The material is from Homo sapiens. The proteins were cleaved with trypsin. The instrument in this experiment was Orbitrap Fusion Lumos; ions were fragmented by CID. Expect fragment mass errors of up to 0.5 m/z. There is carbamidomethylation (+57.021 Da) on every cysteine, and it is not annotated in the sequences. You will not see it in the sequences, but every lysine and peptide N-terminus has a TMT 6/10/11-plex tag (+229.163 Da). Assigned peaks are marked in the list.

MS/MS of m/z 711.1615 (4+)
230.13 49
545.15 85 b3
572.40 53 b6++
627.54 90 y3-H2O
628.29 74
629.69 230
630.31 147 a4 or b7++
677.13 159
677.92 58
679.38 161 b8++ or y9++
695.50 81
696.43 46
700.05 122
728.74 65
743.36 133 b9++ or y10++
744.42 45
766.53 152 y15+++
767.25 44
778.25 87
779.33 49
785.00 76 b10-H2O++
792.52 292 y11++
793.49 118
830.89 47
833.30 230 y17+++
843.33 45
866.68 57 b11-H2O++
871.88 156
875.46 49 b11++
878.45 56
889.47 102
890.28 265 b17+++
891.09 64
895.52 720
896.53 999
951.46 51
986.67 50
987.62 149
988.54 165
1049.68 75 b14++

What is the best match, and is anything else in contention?
DAEIQKDVQTYYGQVLKR (0.99)

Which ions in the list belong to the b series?
b3, b6, b11, b14 and b17.

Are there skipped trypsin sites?
2 skipped, after K6 and K17.

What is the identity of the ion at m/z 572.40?
The ion b6++ accounts for m/z 572.40: the first 6 residues (DAEIQK), charge 2+.

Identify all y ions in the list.
y11, y15 and y17.